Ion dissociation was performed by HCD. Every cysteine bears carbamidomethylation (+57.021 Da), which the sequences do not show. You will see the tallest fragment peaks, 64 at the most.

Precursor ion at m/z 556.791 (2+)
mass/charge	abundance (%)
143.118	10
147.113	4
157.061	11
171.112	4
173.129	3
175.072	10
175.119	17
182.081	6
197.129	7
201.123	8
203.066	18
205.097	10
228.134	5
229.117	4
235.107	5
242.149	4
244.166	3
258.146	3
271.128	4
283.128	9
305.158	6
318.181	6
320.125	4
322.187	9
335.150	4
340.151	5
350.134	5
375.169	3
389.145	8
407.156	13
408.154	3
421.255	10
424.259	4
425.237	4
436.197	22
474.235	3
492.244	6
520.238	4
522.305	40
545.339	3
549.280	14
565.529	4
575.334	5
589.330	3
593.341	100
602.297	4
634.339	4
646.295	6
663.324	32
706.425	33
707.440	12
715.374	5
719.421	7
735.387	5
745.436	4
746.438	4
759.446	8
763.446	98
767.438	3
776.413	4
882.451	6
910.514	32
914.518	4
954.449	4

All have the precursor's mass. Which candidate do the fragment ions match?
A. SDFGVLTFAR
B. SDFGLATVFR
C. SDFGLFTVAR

B

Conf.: very strong
Assignments: 593.341 -> y5, 763.446 -> y7, 522.305 -> y4, 706.425 -> y6, 910.514 -> y8, 203.066 -> b2, 175.119 -> y1, 407.156 -> b4, 143.118 -> internal GL-CO, 205.097 -> internal FG, 175.072 -> a2, 421.255 -> y3, 322.187 -> y2, 201.123 -> internal TV, 389.145 -> b4-H2O, 318.181 -> internal FGL, 305.158 -> y2-NH3, 492.244 -> a5, 350.134 -> b3, 575.334 -> y5-H2O, 520.238 -> b5, 320.125 -> internal DFG, 171.112 -> internal GL, 242.149 -> internal GLA, 745.436 -> y7-H2O, 173.129 -> internal TV-CO